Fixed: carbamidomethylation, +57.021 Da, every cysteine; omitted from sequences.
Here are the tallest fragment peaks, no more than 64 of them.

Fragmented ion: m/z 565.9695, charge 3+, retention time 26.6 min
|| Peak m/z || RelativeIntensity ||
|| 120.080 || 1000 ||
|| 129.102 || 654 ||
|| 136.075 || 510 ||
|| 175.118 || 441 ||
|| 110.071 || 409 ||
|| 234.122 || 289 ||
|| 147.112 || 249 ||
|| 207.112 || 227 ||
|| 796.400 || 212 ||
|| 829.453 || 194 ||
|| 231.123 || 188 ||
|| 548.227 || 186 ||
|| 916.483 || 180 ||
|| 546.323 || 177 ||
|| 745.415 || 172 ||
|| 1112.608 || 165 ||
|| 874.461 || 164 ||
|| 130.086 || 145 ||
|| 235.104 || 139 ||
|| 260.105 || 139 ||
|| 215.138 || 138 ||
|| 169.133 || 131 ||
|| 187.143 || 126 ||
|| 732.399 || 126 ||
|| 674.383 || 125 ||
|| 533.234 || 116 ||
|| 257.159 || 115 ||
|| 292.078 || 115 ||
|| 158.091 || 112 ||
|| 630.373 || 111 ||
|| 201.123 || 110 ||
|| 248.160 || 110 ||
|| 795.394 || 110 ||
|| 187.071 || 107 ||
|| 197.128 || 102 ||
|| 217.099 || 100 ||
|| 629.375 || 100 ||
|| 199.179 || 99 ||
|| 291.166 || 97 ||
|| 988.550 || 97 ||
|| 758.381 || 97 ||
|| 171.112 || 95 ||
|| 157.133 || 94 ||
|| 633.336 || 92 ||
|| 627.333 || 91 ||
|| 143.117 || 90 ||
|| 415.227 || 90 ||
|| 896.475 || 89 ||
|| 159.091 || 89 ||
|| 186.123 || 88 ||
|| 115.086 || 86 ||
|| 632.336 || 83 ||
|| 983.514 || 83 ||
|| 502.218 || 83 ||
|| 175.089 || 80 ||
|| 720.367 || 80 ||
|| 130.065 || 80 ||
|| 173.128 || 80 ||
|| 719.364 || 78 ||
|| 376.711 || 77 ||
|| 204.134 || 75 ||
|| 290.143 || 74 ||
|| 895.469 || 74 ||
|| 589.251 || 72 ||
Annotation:
- y1 +K, 147.112
- y2 +T, 248.160
- y5 +GLQ, 546.323
- y6 +W, 732.399
- y7 +P, 829.453
- y7^2, 415.227
- y8 +S, 916.483
- y10 +PV, 1112.608
- y1-H2O, 129.102
- y1-NH3, 130.086
- a2, 234.122
- Imm-H, 110.071
- Imm-F, 120.080
- Imm-W, 159.091
Call: NFGKHPVSPWGLQTK [0.99]
Modifications: none
Elemental formula: C79H118N22O20
Theoretical neutral mass: 1694.8893 Da
Error: -1.5 ppm
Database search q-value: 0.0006
Precursor neutral mass: 1694.887 Da

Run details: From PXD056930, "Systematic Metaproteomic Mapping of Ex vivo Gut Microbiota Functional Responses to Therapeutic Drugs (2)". Sample conditions: organism: human gut metagenome; material: feces (ex vivo cultured gut microbiota). Enzyme: trypsin. Mass spectrometer: Orbitrap Exploris 480. Fragmentation method: HCD.